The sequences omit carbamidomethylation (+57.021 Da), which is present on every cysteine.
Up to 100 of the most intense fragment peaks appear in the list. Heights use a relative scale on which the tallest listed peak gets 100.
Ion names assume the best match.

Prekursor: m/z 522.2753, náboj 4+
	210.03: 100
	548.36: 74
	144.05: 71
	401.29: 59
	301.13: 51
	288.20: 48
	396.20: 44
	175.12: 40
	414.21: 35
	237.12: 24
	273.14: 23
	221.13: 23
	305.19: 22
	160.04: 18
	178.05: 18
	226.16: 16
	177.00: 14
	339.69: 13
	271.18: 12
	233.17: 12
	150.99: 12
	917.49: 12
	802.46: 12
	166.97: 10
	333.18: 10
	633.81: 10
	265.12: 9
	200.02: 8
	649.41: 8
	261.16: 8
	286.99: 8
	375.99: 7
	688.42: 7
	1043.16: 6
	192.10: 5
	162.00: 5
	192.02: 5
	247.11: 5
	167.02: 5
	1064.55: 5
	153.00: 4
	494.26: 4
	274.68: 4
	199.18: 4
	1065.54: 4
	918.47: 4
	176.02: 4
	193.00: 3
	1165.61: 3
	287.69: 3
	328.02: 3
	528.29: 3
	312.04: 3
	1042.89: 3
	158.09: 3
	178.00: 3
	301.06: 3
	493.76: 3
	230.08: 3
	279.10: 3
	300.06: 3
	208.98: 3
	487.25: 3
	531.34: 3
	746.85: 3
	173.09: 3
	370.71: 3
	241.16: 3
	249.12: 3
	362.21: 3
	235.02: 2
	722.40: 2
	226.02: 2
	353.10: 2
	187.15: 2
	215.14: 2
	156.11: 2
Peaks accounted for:
175.12  y1 +R
288.20  y2 +I
401.29  y3 +I
548.36  y4 +F
274.68  y4^2
649.41  y5 +T
301.13  b2 +HY
414.21  b3 +L
370.71  b6^2 +PKT
633.81  b10^2
158.09  y1-NH3
271.18  y2-NH3
802.46  y7-H2O
917.49  y8-H2O
918.47  y8-NH3
1064.55  y9-H2O
1065.54  y9-NH3
1165.61  y10-H2O
396.20  b3-H2O
722.40  b6-H2O
493.76  b8-H2O^2
273.14  a2
221.13  int. TF-CO
226.16  int. PK
230.08  int. DN
233.17  int. FI-CO
237.12  int. TY-CO
247.11  int. TY-H2O
249.12  int. TF
261.16  int. FI
265.12  int. TY
362.21  int. TFI
494.26  int. KTYT
First choice: HYLPKTYTFDNGTFIIR
Est. probability: 99%
Calculated mass: 2085.0684 Da
Error: +1.8 ppm
Measured neutral mass: 2085.072 Da

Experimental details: Peptides were generated by digestion with trypsin. The instrument in this experiment was Q Exactive HF; ions were fragmented by HCD.